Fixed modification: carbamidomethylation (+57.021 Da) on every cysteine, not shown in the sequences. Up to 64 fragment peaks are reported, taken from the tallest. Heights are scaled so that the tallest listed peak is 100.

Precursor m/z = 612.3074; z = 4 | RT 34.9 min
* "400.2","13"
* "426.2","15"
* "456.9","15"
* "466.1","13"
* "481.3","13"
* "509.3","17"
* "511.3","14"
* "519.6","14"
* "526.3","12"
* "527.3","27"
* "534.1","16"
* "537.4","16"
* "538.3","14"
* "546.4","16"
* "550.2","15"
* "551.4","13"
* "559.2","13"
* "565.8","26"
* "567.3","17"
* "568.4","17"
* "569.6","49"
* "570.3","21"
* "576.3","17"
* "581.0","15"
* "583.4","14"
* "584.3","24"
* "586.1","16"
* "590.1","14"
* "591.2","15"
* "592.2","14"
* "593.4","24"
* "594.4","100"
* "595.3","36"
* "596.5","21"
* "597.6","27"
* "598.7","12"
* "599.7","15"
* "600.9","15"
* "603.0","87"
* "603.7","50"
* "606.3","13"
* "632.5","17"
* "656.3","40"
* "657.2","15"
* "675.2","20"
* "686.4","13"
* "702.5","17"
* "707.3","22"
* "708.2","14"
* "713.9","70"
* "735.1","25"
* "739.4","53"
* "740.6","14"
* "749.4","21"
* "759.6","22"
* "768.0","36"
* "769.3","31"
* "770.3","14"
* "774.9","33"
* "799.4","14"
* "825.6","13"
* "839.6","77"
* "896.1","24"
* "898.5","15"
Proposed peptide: GIHPEQHIYICEAELFQHPK, 99%
Calculated mass: 2445.1899 Da
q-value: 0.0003
Measured neutral mass: 2445.200 Da
Specificity: one end was not made by the enzyme
Fragment annotation:
456.9	b8(2+)
509.3	y4
534.1	b5
656.3	y5
657.2	y5+i
686.4	y11(2+)
713.9	y17(3+)
739.4	b12(2+)
768.0	y12(2+)
769.3	y6
770.3	y6+i
774.9	b13(2+)
799.4	b7
839.6	b14(2+)
896.1	b15(2+)
898.5	y7

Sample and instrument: The sample: run type: standard; material: synthetic tryptic peptide pool. Fragmentation by CID; spectra measured on Orbitrap Fusion ETD. MS2 resolution: low (0.5 m/z tolerance). No biological sample was used; the peptides were synthesised.